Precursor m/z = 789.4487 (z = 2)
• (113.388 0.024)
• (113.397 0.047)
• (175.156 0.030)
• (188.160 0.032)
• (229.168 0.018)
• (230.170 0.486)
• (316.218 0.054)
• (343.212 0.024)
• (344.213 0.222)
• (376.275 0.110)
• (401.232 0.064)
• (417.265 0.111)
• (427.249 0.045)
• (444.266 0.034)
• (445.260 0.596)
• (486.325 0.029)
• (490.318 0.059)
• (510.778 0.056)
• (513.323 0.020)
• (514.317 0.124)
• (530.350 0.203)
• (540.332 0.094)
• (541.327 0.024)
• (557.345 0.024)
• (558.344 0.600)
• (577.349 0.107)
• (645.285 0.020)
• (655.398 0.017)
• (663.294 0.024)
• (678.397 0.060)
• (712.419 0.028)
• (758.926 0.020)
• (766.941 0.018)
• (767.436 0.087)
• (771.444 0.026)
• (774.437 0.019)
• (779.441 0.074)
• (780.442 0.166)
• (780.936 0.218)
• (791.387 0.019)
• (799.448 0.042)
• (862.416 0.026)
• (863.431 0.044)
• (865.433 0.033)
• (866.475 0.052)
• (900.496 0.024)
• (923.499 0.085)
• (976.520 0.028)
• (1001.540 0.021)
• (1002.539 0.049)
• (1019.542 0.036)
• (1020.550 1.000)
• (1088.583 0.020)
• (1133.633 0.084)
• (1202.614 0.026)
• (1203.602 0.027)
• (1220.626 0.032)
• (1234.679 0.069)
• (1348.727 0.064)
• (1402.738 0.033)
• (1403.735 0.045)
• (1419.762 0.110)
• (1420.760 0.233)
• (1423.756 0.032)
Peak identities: 376.275 = y1, 490.318 = y2, 577.349 = y3, 678.397 = y4, 779.441 = y5, 866.475 = y6, 923.499 = y7, 1020.550 = y8, 510.778 = y8(2+), 1133.633 = y9, 1234.679 = y10, 344.213 = b1, 445.260 = b2, 558.344 = b3, 655.398 = b4, 712.419 = b5, 799.448 = b6, 900.496 = b7, 1001.540 = b8, 1088.583 = b9, 1202.614 = b10, 1002.539 = y8-H2O, 427.249 = b2-H2O, 540.332 = b3-H2O, 316.218 = a1, 417.265 = a2, 530.350 = a3, 780.442 = parent-H2O(2+), 780.936 = parent-NH3(2+), 230.170 = intact tag
Call: [+229.1629]-NTLPGSTTSNK[+229.1629]
Estimated confidence: 99%
Could also be: -
Modified residues: a TMT 6/10/11-plex tag on the N-terminus and a TMT 6/10/11-plex tag on K11; Monoisotopic mass: 1576.8826 Da; Explained intensity: 76%; Observed mass: 1576.883 Da; Order not fixed by the main ion series: none

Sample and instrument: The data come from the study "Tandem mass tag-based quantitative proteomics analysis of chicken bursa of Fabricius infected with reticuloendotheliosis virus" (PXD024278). Sample organism: Gallus gallus. Proteins were cut into peptides with trypsin. Setup: Q Exactive Plus, HCD.